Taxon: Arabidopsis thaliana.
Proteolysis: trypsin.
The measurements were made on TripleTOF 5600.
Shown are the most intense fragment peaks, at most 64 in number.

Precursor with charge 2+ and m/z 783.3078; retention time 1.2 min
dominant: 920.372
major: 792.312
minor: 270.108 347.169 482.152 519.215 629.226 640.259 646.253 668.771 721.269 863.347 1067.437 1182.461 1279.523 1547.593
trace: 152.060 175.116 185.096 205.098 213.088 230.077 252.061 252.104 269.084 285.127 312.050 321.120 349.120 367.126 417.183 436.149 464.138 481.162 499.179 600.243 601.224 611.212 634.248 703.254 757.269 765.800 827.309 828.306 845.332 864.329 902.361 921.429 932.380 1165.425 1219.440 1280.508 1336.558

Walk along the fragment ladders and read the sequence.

Neutral mass 1564.601 Da (precursor m/z 783.3078, 2+).

Here is the y series, read from the C-terminus and starting from water plus a proton (19.018):
y1 175.116: +156.098 = R
y3 347.169: +172.053 = tentatively D + G, order unknown
y5 519.215: +172.046 = tentatively D + G, order unknown
y6 634.248: +115.033 = D
y7 721.269: +87.021 = S
y8 792.312: +71.043 = A
y9 863.347: +71.035 = A
y10 920.372: +57.025 = G
y11 1067.437: +147.065 = F
y12 1182.461: +115.024 = D
y13 1279.523: +97.062 = P
y14 1336.558: +57.035 = G
Beyond the last y ion, up to the whole peptide (MH+): 229.05 = tentatively D + N, order unknown

Take a proton (1.007) as the start and read the b series from the N-terminus:
b2 230.077: +229.070 = tentatively D + N, order unknown
b 499.179: +269.102 = an unassigned stretch
b 646.253: +147.074 = F
b 845.332: +199.079 = tentatively A + Q, order unknown
b 932.380: +87.048 = S
b 1219.440: +287.060 = an unassigned stretch
End of the b ladder to MH+ - H2O: 328.16 = an unassigned stretch

The steps fix [229.070 Da]GPDFGAASD[172.046 Da][172.053 Da]R, where a mass stands for residues that they leave open.

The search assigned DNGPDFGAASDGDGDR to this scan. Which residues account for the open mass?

229.070 = DN (calculated 229.070)
172.046 = GD (calculated 172.048)
172.053 = GD (calculated 172.048)
Its calculated mass is 1564.603 Da, and the precursor gives 1564.601.

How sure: near certain, 99%
Assigned peaks:
y1: 175.12
y3: 347.17
y5: 519.22
y6: 634.25
y7: 721.27
y8: 792.31
y9: 863.35
y10: 920.37
y11: 1067.44
y12: 1182.46
y13: 1279.52
y13²⁺: 640.26
y14: 1336.56
y14²⁺: 668.77
b2: 230.08
b5: 499.18
b6: 646.25
b9: 845.33
b10: 932.38
b13: 1219.44
y7-H2O: 703.25
y10-H2O: 902.36
y12-NH3: 1165.43
b3-H2O: 269.08
b4-NH3: 367.13
b5-H2O: 481.16
b5-NH3: 482.15
b6-NH3: 629.23
b8-NH3: 757.27
b9-NH3: 828.31
internal FG: 205.10
internal PD: 213.09
internal GPD: 270.11